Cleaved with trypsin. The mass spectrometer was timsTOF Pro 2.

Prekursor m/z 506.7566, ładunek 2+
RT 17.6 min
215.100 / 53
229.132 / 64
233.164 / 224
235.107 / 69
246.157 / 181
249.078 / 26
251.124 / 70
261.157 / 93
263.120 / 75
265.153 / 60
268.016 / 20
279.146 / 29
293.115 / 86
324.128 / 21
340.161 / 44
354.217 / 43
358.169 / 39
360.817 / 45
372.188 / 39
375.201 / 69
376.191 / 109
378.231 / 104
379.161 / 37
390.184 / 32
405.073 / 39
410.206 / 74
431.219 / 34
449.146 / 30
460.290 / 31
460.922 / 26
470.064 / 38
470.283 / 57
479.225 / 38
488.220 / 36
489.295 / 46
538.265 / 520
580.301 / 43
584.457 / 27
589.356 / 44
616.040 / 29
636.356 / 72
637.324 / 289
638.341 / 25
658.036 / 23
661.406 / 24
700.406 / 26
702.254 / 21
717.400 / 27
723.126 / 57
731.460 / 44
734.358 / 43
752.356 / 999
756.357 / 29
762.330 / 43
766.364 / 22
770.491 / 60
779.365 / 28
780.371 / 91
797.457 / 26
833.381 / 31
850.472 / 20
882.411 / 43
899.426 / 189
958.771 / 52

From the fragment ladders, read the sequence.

The precursor, m/z 506.7566 with charge state 2+, has neutral mass 1011.499 Da.

Take water plus a proton (19.018) as the start and read the y series from the C-terminus:
y2 246.157: +227.139 = a mass that would fit A + R, or L/I + N, or Q + V
y3 375.201: +129.044 = E
y4 538.265: +163.064 = Y
y5 637.324: +99.059 = V
y6 752.356: +115.032 = D
y7 899.426: +147.070 = F
From the last y ion to the intact peptide (MH+): 113.08 = L/I

b ladder from the N-terminus, baseline proton = 1.007:
b2 261.157: +260.150 = a mass that would fit F + L/I
b3 376.191: +115.034 = D

These singly charged ions give only part of the sequence: LFDVYE[gap 227.139]. Mass does not tell L from I, so L stands for either.

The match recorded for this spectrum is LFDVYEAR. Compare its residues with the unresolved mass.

Gap 227.139 -> AR (227.138)
The peptide's calculated mass is 1011.503 Da.

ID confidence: confident, 99%
Identified fragments: [(229.13, "y2-17"), (233.16, "a2"), (246.16, "y2"), (261.16, "b2"), (293.12, "int(YE)"), (358.17, "b3-18"), (375.20, "y3"), (376.19, "b3"), (538.27, "y4"), (637.32, "y5"), (734.36, "y6-18"), (752.36, "y6"), (882.41, "y7-17"), (899.43, "y7")]